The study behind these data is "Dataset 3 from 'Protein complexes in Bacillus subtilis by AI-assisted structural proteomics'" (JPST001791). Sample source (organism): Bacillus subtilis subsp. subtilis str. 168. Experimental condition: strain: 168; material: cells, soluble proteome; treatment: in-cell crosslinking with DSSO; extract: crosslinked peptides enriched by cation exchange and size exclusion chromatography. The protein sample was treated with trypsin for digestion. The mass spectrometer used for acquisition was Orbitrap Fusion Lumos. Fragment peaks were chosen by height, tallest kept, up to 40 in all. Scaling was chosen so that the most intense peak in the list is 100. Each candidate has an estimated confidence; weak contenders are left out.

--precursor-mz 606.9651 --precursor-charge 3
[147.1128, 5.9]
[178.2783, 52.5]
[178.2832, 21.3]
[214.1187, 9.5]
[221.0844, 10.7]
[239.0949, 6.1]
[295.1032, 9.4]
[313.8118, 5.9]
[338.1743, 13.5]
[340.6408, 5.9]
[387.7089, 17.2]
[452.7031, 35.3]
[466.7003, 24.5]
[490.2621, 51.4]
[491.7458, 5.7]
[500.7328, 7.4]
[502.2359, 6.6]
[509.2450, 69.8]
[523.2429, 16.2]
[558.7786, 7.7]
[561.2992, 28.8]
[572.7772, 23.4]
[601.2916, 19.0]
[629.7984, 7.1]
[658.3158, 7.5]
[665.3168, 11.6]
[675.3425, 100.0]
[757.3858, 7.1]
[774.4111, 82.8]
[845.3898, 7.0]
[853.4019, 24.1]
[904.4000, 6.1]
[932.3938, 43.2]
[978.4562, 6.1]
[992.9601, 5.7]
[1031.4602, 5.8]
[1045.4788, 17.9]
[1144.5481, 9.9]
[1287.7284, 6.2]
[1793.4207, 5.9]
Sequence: ISEM[Oxidation]HGNFIVNAGGASAK (90%)
Modified residues: oxidation on M4
Calculated monoisotopic mass: 1817.8730 Da
Precursor error: +0.2 ppm
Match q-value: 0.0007
Source protein: UDP-N-acetylenolpyruvoylglucosamine reductase (murB, P18579)
Species: Bacillus subtilis
Order taken from the database: S2-F8, G13-A17
Ions assigned:
[147.1128, 5.9] = y1
[178.2783, 52.5] = unknown
[178.2832, 21.3] = unknown
[214.1187, 9.5] = int(VN)
[221.0844, 10.7] = unknown
[239.0949, 6.1] = unknown
[295.1032, 9.4] = unknown
[313.8118, 5.9] = unknown
[338.1743, 13.5] = y8++
[340.6408, 5.9] = unknown
[387.7089, 17.2] = y9++
[452.7031, 35.3] = unknown
[466.7003, 24.5] = b8++
[490.2621, 51.4] = y6
[491.7458, 5.7] = unknown
[500.7328, 7.4] = unknown
[502.2359, 6.6] = unknown
[509.2450, 69.8] = unknown
[523.2429, 16.2] = b9++
[558.7786, 7.7] = unknown
[561.2992, 28.8] = y7
[572.7772, 23.4] = b10++
[601.2916, 19.0] = parent-NH3+++
[629.7984, 7.1] = b11++
[658.3158, 7.5] = y8-NH3
[665.3168, 11.6] = b12++
[675.3425, 100.0] = y8
[757.3858, 7.1] = y9-NH3
[774.4111, 82.8] = y9
[845.3898, 7.0] = unknown
[853.4019, 24.1] = y17++
[904.4000, 6.1] = a8
[932.3938, 43.2] = b8
[978.4562, 6.1] = unknown
[992.9601, 5.7] = unknown
[1031.4602, 5.8] = unknown
[1045.4788, 17.9] = b9
[1144.5481, 9.9] = b10
[1287.7284, 6.2] = unknown
[1793.4207, 5.9] = unknown